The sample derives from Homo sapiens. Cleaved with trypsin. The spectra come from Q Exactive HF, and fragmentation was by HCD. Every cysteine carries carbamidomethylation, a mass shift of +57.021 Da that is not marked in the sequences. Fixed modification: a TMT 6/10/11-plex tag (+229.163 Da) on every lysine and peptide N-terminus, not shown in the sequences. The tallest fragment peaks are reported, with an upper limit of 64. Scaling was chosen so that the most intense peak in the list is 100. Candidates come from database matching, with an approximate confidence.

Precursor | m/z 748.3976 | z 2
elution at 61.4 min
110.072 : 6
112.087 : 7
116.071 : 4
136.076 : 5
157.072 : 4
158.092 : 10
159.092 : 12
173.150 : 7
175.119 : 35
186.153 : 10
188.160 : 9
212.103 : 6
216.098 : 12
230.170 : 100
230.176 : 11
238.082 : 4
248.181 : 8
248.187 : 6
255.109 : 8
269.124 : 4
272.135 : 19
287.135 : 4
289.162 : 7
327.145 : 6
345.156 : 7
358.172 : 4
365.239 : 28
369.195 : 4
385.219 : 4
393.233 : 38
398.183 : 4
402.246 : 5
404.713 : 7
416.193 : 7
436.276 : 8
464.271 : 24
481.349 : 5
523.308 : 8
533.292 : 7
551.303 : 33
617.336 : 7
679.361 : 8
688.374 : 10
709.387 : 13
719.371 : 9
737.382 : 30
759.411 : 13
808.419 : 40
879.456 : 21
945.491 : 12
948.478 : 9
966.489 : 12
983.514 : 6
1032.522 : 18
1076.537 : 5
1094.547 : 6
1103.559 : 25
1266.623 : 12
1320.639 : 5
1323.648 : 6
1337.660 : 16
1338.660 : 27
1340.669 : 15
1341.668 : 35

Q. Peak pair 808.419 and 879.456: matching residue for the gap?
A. A difference of 71.037 is observed; it matches alanine (A), residue mass 71.037.

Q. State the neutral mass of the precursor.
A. The value is 1494.781 Da, the product of (m/z − 1.00728) and 2.

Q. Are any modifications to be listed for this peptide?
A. Negative.

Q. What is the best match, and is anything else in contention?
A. YASWAASQINR (99%)

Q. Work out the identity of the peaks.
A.
m/z 175.119: y1 +R
m/z 289.162: y2 +N
m/z 402.246: y3 +I
m/z 617.336: y5 +SQ
m/z 688.374: y6 +A
m/z 759.411: y7 +A
m/z 945.491: y8 +W
m/z 1032.522: y9 +S
m/z 1103.559: y10 +A
m/z 393.233: b1 +Y
m/z 464.271: b2 +A
m/z 551.303: b3 +S
m/z 737.382: b4 +W
m/z 808.419: b5 +A
m/z 879.456: b6 +A
m/z 966.489: b7 +S
m/z 1094.547: b8 +Q
m/z 158.092: y1-NH3
m/z 272.135: y2-NH3
m/z 385.219: y3-NH3
m/z 533.292: b3-H2O
m/z 719.371: b4-H2O
m/z 948.478: b7-H2O
m/z 1076.537: b8-H2O
m/z 365.239: a1
m/z 436.276: a2
m/z 523.308: a3
m/z 709.387: a4
m/z 216.098: int(SQ)
m/z 269.124: int(ASQ-H2O)
m/z 287.135: int(ASQ)
m/z 327.145: int(ASW-H2O)
m/z 345.156: int(ASW)
m/z 358.172: int(AASQ)
m/z 416.193: int(ASWA)
m/z 112.087: R-NH3 immonium
m/z 136.076: Y immonium
m/z 159.092: W immonium
m/z 230.170: tag ion

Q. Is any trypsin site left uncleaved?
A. No, none.